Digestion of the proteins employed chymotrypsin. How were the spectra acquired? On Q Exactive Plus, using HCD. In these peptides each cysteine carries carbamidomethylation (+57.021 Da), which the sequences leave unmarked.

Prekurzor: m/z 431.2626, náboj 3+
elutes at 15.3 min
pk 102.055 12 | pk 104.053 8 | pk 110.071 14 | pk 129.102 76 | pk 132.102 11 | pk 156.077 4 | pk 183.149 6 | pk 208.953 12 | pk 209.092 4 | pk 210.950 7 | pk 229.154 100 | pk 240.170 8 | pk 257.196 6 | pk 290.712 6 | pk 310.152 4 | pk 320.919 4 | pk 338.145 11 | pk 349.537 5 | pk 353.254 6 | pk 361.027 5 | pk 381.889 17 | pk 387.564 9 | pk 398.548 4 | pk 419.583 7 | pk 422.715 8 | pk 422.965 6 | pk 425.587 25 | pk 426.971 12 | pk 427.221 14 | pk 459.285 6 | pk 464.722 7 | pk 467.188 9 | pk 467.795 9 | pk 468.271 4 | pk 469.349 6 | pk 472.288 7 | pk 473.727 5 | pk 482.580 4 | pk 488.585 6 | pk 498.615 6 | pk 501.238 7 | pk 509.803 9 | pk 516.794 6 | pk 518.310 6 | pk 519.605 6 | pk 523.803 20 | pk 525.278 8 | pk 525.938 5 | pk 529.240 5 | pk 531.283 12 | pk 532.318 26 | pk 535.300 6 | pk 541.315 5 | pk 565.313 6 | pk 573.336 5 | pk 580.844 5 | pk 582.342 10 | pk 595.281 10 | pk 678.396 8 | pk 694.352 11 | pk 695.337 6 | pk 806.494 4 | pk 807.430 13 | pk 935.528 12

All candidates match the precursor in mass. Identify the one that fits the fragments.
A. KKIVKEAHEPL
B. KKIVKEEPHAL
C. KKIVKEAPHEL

Option: A; peptide: KKIVKEAHEPL.

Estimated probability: 0.99
Annotated peaks:
ion	m/z
Imm-E	102.055
Imm-H	110.071
b2++	129.102
y1	132.102
y2	229.154
b2-NH3	240.170
b2	257.196
b5-NH3++	290.712
int EAH	338.145
b3-NH3	353.254
precursor-NH3+++	425.587
b8-NH3++	459.285
int EAHE	467.188
b8++	467.795
b4	469.349
b9-NH3++	523.803
b9++	532.318
y10-H2O++	573.336
b10++	580.844
y10++	582.342
y6	695.337